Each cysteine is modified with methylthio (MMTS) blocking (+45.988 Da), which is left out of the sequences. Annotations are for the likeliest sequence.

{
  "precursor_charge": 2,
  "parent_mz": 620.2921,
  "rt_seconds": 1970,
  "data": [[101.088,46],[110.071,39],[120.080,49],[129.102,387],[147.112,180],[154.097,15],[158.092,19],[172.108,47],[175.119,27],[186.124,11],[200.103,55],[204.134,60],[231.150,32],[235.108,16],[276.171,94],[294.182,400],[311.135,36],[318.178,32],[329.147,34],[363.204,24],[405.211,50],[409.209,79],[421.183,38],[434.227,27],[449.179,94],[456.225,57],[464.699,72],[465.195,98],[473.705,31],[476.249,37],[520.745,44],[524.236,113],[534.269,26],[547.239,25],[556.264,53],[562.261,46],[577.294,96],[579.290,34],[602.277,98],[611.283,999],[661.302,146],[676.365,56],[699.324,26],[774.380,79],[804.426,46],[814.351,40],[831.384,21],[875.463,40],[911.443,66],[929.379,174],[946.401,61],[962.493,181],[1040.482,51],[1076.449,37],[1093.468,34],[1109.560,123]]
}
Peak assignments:
147.112,y1 +K
294.182,y2 +F
409.209,y3 +D
524.236,y4 +D
661.302,y5 +H
774.380,y6 +L
911.443,y7 +H
456.225,y7²⁺
1040.482,y8 +E
520.745,y8²⁺
556.264,y9²⁺ +A
200.103,b2 +QA
329.147,b3 +E
579.290,b5 +HL
831.384,b7 +HD
946.401,b8 +D
473.705,b8²⁺
1093.468,b9 +F
547.239,b9²⁺
129.102,y1-H2O
276.171,y2-H2O
311.135,b3-H2O
449.179,b4-NH3
562.261,b5-NH3
699.324,b6-NH3
814.351,b7-NH3
929.379,b8-NH3
464.699,b8-H2O²⁺
465.195,b8-NH3²⁺
1076.449,b9-NH3
172.108,a2
611.283,parent-H2O²⁺
110.071,imm(H)
120.080,imm(F)
Best match: QAEHLHDDFK
Match probability: 0.99
PTMs: none
Chemical formula: C54H78N16O18
Theoretical neutral mass: 1238.5680 Da
Error: +1.3 ppm
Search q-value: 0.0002
From protein: Uncharacterized protein (HPBE_LOCUS10477, A0A183FRK5)
Position in protein: 221-230
Precursor neutral mass: 1238.570 Da

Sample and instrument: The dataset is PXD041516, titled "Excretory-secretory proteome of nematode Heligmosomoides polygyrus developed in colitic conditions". Organism: Heligmosomoides polygyrus bakeri. Recorded for this sample: material: excretory-secretory products; time: L4 stage (6 days post infection). The proteins underwent trypsin digestion. Tandem mass spectra were obtained on LTQ Orbitrap Elite.